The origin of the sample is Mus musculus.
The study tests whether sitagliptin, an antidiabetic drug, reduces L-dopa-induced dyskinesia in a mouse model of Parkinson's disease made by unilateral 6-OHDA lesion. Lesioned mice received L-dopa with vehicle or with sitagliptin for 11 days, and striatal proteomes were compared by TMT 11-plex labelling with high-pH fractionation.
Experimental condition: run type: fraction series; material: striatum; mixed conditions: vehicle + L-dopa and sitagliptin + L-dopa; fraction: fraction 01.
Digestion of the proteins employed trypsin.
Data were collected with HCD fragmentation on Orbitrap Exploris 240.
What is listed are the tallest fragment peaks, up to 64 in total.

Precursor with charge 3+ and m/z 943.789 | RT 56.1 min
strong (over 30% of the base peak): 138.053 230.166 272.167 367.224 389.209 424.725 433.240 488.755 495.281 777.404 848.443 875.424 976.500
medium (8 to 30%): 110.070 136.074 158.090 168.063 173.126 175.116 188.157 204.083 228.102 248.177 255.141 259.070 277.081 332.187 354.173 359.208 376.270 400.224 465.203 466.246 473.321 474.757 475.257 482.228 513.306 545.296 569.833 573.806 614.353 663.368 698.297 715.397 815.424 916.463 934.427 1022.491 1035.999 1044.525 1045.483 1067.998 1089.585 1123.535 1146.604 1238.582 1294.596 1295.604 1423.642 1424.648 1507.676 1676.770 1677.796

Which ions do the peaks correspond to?
| m/z | ion |
|---|---|
| 175.116 | y1 +R |
| 272.167 | y2 +P |
| 400.224 | y3 +Q |
| 513.306 | y4 +L |
| 614.353 | y5 +T |
| 715.397 | y6 +T |
| 875.424 | y7 +C[Carbamidomethyl] |
| 1022.491 | y8 +F |
| 1123.535 | y9 +T |
| 1294.596 | y11 +GN |
| 1423.642 | y12 +E |
| 367.224 | b1 +[TMT6plex]-H |
| 495.281 | b2 +Q |
| 663.368 | b4 +PA |
| 332.187 | b4²⁺ |
| 777.404 | b5 +N |
| 389.209 | b5²⁺ |
| 848.443 | b6 +A |
| 424.725 | b6²⁺ |
| 976.500 | b7 +Q |
| 488.755 | b7²⁺ |
| 1089.585 | b8 +I |
| 545.296 | b8²⁺ |
| 1146.604 | b9 +G |
| 573.806 | b9²⁺ |
| 158.090 | y1-NH3 |
| 255.141 | y2-NH3 |
| 1676.770 | y15-CH4SO |
| 259.070 | internal-M[Oxidation]E-H2O |
| 277.081 | internal-M[Oxidation]E |
| 354.173 | internal-PANA |
| 482.228 | internal-PANAQ |
| 110.070 | H immonium |
| 230.166 | whole tag |
| 1295.604 | y11 13C |
| 1424.648 | y12 13C |

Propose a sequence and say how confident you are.
[TMT6plex]-HQPANAQIGLM[Oxidation]EGNTFC[Carbamidomethyl]TTLQPR
Estimated probability: 99%

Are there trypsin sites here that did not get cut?
Count: 0.

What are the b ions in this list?
b1, b2, b4, b5, b6, b7, b8 and b9.

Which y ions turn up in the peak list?
y1, y2, y3, y4, y5, y6, y7, y8, y9, y11 and y12.

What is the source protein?
Transformation/transcription domain-associated protein (Trrap, Q80YV3), residues 17 to 39.